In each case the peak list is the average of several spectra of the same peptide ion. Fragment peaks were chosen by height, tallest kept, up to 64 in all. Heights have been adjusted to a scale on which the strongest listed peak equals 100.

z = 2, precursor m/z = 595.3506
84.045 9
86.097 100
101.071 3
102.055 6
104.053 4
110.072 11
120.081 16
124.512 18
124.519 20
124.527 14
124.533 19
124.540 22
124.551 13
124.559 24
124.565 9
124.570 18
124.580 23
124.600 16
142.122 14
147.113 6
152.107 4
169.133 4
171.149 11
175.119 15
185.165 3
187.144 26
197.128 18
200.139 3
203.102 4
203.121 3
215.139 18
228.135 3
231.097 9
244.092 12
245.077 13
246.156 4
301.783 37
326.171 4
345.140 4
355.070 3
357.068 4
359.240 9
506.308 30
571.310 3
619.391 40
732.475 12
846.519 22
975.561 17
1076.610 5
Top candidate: LTENILFLAR
Assignment confidence: 0.99
PTMs: none
Calculated mass: 1188.6867 Da
Matched intensity: 55%
Source protein: Sensor histidine kinase HprS (hprS, P76339)
Order taken from the database: none
Fragment annotation:
86.097  immonium L/I
619.391  y5
506.308  y4
187.144  a2
846.519  y7
197.128  b2-H2O
215.139  b2
975.561  y8
120.081  immonium F
175.119  y1
732.475  y6
244.092  internal EN
84.045  immonium E-H2O
231.097  internal TE
359.240  y3
102.055  immonium E
1076.610  y9
326.171  b3-H2O
203.102  internal TE-CO
246.156  y2
345.140  internal TEN
200.139  internal NI-CO
228.135  internal NI
571.310  b5

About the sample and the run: The biological material was derived from Escherichia coli. Fragmentation by HCD.